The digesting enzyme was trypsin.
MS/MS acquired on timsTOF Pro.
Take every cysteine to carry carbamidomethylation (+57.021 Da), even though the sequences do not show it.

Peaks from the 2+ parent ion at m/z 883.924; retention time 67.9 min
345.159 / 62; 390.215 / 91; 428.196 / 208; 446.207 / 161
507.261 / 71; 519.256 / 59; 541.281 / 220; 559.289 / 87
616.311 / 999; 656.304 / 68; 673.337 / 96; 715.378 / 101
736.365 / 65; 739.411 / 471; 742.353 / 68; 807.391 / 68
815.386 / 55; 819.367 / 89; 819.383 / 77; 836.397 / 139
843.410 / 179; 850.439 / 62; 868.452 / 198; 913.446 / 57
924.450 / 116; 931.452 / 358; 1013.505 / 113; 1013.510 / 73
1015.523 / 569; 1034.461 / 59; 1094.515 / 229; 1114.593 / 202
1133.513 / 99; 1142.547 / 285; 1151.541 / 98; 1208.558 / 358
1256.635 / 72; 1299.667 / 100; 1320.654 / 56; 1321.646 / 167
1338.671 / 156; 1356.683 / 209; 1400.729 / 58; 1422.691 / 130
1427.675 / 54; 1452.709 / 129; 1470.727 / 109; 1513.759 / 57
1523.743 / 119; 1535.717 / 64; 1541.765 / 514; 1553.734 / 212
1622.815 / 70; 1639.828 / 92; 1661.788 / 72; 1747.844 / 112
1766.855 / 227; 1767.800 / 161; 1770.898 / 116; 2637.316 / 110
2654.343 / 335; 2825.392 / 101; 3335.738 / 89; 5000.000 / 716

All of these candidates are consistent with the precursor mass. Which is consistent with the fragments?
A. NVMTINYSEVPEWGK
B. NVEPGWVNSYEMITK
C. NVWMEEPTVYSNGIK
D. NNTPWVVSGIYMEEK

The answer is A, NVMTINYSEVPEWGK.

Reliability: confident, 99%
Peak assignments:
390.215  y3 +WGK
519.256  y4 +E
616.311  y5 +P
715.378  y6 +V
931.452  y8 +SE
1094.515  y9 +Y
1208.558  y10 +N
1321.646  y11 +I
1422.691  y12 +T
1553.734  y13 +M
345.159  b3 +NVM
446.207  b4 +T
559.289  b5 +I
673.337  b6 +N
836.397  b7 +Y
1151.541  b10 +SEV
913.446  y8-H2O
1535.717  y13-H2O
428.196  b4-H2O
541.281  b5-H2O
656.304  b6-NH3
819.367  b7-NH3
1034.461  b9-H2O